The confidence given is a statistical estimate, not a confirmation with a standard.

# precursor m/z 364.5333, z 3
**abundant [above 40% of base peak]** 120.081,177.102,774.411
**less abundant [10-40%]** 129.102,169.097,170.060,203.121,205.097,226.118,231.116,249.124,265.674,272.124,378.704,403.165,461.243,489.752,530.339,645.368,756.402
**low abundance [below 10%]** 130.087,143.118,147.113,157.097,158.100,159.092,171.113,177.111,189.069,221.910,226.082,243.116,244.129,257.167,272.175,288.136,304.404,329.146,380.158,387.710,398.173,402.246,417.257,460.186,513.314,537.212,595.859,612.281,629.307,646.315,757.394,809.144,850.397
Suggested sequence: LGFEDLRNK [firm, 99%]
Calculated mass: 1090.5771 Da
Mass error: +0.9 ppm
Explained intensity: 64%
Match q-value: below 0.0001
From protein: THO complex subunit 1 (LOC113497534, A0A7E5VXS5)
Position in protein: 5-13
Taxon: Trichoplusia ni
Measured neutral mass: 1090.578 Da
Order not shown by the fragments: R7-N8
Peak annotations:
147.113: y1
417.257: y3
530.339: y4
265.674: y4^2
645.368: y5
774.411: y6
387.710: y6^2
461.243: y7^2
489.752: y8^2
171.113: b2
129.102: y1-H2O
130.087: y1-NH3
244.129: y2-NH3
513.314: y4-NH3
756.402: y6-H2O
378.704: y6-H2O^2
143.118: a2
177.102: internal GF-CO
205.097: internal GF
120.081: Imm-F

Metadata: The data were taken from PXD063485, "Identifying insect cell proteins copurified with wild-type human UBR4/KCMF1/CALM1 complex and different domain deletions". Sample from Trichoplusia ni. Conditions of this sample: strain: High Five cells; material: purified recombinant human UBR4/KCMF1/CALM1 complex with copurified insect proteins; extract: HisTrap affinity and size-exclusion purification. The sample was digested using trypsin. Fragmentation by HCD; spectra measured on Orbitrap Exploris 480.